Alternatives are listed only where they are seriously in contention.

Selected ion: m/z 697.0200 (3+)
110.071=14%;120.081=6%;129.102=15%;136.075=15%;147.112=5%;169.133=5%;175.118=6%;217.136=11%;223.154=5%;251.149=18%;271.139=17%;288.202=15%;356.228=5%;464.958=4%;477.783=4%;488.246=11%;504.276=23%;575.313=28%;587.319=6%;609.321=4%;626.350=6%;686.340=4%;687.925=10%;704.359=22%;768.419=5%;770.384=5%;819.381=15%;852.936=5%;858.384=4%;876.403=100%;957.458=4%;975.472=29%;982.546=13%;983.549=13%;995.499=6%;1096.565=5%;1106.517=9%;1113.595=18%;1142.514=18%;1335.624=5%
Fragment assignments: 175.118 is y1; 288.202 is y2; 504.276 is y4; 575.313 is y5; 704.359 is y6; 819.381 is y7; 876.403 is y8; 975.472 is y9; 1106.517 is y10; 271.139 is b3; 626.350 is b6; 982.546 is b9; 1113.595 is b10; 686.340 is y6-H2O; 858.384 is y8-H2O; 957.458 is y9-H2O; 609.321 is b6-NH3; 1096.565 is b10-NH3; 129.102 is a2; 983.549 is b9 isotope
Possible peptides:
  VGNIEIKDLMVGDEASELR isolated at M+1 [fairly confident]
  VGN[Deamidated]IEIKDLMVGDEASELR [doubtful]
The 1 Da shift has two readings: isotope or deamidation.
Mods: none; Molecular formula: C88H150N24O32S; Matched intensity: 68%; Backbone bonds with an ion: 11 of 18; Residues whose order the peaks leave open: V1-N3, I4-I6, K7-L9, S16-E17

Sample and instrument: Sample: Homo sapiens. The digest was prepared with trypsin. Fragment ions were generated by HCD.